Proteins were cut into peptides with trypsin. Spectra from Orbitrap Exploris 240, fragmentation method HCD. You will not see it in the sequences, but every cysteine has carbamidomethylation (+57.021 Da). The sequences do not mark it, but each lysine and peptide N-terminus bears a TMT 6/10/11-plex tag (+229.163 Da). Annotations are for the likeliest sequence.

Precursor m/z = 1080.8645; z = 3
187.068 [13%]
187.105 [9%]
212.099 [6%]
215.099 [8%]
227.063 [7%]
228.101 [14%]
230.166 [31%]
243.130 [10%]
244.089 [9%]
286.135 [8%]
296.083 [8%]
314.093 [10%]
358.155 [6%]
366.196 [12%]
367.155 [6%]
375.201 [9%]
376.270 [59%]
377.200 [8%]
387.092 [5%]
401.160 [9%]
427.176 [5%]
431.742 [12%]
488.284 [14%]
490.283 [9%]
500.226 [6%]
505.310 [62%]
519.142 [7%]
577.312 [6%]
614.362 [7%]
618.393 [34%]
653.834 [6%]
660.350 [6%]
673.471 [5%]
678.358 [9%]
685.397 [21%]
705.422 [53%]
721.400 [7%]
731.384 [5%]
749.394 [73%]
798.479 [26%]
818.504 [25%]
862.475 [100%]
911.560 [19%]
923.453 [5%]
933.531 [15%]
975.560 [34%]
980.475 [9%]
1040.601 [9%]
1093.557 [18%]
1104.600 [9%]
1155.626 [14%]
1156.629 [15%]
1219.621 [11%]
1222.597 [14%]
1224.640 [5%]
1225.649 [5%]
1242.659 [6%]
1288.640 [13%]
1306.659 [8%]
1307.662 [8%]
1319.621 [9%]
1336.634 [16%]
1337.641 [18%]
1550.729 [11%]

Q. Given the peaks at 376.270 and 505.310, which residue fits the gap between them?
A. Gap: 129.040 | Match: glutamate (E) | Residue mass: 129.043

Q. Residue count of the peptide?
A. It has 25 residues.

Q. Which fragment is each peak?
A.
376.270	y1
505.310	y2
618.393	y3
705.422	y4
818.504	y5
933.531	y6
1093.557	y7
1222.597	y8
1336.634	y9
1550.729	y11
377.200	b1
490.283	b2
577.312	b3
678.358	b4
749.394	b5
862.475	b6
975.560	b7
1104.600	b8
1219.621	b9
1306.659	b10
488.284	y2-NH3
1319.621	y9-NH3
614.362	b4-CH4SO
660.350	b4-H2O
685.397	b5-CH4SO
731.384	b5-H2O
798.479	b6-CH4SO
911.560	b7-CH4SO
1040.601	b8-CH4SO
1155.626	b9-CH4SO
1242.659	b10-CH4SO
1288.640	b10-H2O
721.400	a5
187.068	int(GE)
187.105	int(SV)
215.099	int(VD)
243.130	int(LE)
244.089	int(NE)
286.135	int(VGE)
358.155	int(LED)
401.160	int(GEVD)
519.142	int(NECD)
230.166	tag ion
1156.629	b9-CH4SO 13C
1307.662	b10 13C
1337.641	y9 13C

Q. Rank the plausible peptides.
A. M[Oxidation]ISTALLEDSVGEVDVNECDLSIEK 0.99

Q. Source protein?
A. Calmodulin-regulated spectrin-associated protein 1 (Camsap1, A2AHC3), residues 991 to 1015.